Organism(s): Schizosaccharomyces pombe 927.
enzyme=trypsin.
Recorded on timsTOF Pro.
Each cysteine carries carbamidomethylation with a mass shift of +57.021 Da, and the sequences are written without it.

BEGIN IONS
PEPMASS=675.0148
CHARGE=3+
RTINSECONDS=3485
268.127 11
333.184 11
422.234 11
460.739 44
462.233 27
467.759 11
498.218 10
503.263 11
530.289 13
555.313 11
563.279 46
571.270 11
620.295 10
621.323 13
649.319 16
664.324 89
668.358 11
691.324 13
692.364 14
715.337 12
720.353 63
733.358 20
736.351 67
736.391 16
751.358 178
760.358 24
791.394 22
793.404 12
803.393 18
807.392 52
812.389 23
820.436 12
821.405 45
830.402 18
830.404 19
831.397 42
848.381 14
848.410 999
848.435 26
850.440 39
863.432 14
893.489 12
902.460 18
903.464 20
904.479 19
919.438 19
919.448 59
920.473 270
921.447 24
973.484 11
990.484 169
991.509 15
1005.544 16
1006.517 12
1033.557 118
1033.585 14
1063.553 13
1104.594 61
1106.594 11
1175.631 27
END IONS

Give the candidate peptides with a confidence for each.
VTKEYDLAIAAPSTTESAR
Probability correct: 0.99

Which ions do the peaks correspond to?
{"333.184": "y3 +SAR", "462.233": "y4 +E", "563.279": "y5 +T", "664.324": "y6 +T", "751.358": "y7 +S", "848.410": "y8 +P", "919.448": "y9 +A", "990.484": "y10 +A", "621.323": "b5", "736.351": "b6 +D", "920.473": "b8 +LA", "460.739": "b8++", "1033.557": "b9 +I", "1104.594": "b10 +A", "1175.631": "b11 +A", "830.402": "y8-H2O", "902.460": "b8-H2O", "903.464": "b8-H2O isotope"}

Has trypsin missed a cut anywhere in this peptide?
1 missed: after K3.

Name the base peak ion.
What appears at m/z 848.410 is y8, namely the last 8 residues (PSTTESAR), charge 1+.